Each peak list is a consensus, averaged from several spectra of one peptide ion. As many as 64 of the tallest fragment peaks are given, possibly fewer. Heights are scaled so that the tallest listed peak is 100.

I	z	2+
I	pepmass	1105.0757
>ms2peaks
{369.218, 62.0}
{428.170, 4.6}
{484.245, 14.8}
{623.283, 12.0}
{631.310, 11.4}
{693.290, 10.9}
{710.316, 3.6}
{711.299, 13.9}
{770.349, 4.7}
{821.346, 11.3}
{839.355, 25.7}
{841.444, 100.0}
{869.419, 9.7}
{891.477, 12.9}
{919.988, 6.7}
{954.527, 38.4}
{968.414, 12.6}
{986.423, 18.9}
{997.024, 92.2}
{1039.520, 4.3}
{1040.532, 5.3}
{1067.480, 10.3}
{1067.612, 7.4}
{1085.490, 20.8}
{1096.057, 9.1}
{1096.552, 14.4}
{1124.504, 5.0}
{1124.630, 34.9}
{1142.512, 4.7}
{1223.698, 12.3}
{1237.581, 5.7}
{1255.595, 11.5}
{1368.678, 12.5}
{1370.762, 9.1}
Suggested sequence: ESPGGPWQFVGLLPLFDPPR (confidence 99%)
Mods: none
Chemical formula: C106H153N25O27
Theoretical neutral mass: 2208.1368 Da
Intensity explained: 96%
Interpreted peaks:
369.218 y3
428.170 b5
484.245 y4
623.283 int(PGGPWQ)
631.310 y5
693.290 b7-H2O
711.299 b7
821.346 b8-H2O
839.355 b8
841.444 y7
891.477 y15^2
919.988 y16^2
954.527 y8
968.414 b9-H2O
986.423 b9
997.024 y18^2
1040.532 y19^2
1067.480 b10-H2O
1067.612 y9
1085.490 b10
1096.057 prec-H2O^2
1096.552 prec-NH3^2
1124.504 b11-H2O
1124.630 y10
1142.512 b11
1223.698 y11
1237.581 b12-H2O
1255.595 b12
1368.678 b13
1370.762 y12

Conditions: Taxon: Zea mays. Fragmentation mode: CID.